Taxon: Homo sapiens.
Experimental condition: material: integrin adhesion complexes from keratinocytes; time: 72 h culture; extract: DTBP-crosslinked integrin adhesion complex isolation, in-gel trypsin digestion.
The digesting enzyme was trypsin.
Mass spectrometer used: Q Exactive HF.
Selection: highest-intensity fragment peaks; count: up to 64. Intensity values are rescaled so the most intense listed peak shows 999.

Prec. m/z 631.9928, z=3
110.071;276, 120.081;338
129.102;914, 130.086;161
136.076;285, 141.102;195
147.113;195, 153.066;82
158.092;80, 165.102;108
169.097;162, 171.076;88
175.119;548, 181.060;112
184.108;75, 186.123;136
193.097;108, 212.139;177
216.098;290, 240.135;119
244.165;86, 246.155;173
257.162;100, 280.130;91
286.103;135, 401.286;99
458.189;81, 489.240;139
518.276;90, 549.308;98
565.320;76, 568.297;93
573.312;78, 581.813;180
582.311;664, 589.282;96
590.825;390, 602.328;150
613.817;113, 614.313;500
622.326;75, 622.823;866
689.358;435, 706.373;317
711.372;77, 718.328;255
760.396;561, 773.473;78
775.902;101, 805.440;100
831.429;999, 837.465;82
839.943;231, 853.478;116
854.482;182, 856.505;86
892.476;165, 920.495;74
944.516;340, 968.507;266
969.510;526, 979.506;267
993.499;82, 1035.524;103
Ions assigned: {"y(1)+ +R": 175.12, "y(2)+ +A": 246.16, "y(4)+ +NE": 489.24, "y(5)+ +L": 602.33, "y(6)+ +S": 689.36, "y(7)+ +A": 760.40, "y(8)+ +A": 831.43, "y(9)+ +L": 944.52, "y(10)++ +K[Carbamidomethyl]": 565.32, "y(12)++ +YE": 711.37, "y(13)++ +E": 775.90, "y(14)++ +K": 839.94, "b(2)+ +SQ": 216.10, "y(1)-NH3+": 158.09, "immonium Y": 136.08}
Ranking: {"SQKEYEK[Carbamidomethyl]LAASLNEAR": "very likely, 90%"}
Modified residues: carbamidomethylation on K7
Molecular formula: C80H132N24O29
Matched intensity: 31%
Cleavages seen: 12 of 15
Protein: Laminin subunit alpha-3 (LAMA3, Q16787)
Protein's organism: Homo sapiens
Observed mass: 1892.957 Da
Order not fixed by the main ion series: S1-Q2, Y5-E6, N13-E14